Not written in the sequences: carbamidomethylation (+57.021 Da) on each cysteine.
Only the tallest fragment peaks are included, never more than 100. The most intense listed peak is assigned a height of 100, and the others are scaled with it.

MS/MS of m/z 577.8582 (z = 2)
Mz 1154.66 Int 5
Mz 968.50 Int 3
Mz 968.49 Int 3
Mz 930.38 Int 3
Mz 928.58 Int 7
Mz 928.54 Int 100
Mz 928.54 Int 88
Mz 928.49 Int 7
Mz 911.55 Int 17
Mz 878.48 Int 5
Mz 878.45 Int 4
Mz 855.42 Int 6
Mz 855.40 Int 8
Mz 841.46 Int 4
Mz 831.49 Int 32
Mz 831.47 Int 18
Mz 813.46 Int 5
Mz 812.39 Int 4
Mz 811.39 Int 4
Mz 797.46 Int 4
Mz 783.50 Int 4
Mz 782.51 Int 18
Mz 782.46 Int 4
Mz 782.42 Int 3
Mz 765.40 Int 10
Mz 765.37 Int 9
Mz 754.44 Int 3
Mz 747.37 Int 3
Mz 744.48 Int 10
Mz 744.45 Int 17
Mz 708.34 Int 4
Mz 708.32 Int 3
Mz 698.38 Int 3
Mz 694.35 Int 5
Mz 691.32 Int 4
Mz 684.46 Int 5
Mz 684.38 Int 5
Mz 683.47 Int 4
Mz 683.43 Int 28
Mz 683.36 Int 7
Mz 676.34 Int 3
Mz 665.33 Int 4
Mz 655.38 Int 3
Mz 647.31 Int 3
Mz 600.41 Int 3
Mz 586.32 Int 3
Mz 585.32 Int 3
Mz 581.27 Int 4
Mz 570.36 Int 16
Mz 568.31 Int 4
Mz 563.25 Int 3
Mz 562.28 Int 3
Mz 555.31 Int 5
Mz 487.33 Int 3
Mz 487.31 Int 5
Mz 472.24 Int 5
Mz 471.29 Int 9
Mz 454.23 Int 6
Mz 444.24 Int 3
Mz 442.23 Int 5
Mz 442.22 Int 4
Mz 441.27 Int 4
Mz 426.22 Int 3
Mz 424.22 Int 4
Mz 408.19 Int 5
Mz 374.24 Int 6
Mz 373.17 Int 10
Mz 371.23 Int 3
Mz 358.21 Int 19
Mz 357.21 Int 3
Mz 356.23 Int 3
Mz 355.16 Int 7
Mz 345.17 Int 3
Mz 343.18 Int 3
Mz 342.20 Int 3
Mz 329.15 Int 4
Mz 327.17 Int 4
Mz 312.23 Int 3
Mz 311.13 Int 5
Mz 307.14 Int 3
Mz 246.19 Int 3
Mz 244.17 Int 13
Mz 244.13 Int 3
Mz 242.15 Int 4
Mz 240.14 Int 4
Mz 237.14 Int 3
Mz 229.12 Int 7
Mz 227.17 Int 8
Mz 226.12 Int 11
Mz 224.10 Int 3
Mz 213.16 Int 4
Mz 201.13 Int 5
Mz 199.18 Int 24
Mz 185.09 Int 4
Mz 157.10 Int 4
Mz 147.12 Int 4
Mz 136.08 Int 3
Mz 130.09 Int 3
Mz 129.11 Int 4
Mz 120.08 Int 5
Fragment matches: 928.54 -> y9; 831.49 -> y8; 199.18 -> a2; 744.45 -> y7; 227.17 -> b2; 374.24 -> y3; 555.31 -> b6; 329.15 -> PSGS internal; 130.09 -> y1-NH3; 246.19 -> y2; 356.23 -> y3-H2O; 600.41 -> y5; 357.21 -> y3-NH3; 487.33 -> y4; 371.23 -> GSII internal
Top candidate: IIPSGSIIQVK
Assignment confidence: very strong
Modified residues: none
Calculated mass: 1153.7071 Da
Mass error: -4.5 ppm
Share of listed intensity explained: 28%
From protein: inorganic diphosphatase (TASK_LOCUS5957, A0A0R3W6V5)
Protein positions: 84-94

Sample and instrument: The biological material was derived from Taenia hydatigena. Cleaved with trypsin. For these measurements the instrument was TripleTOF 5600.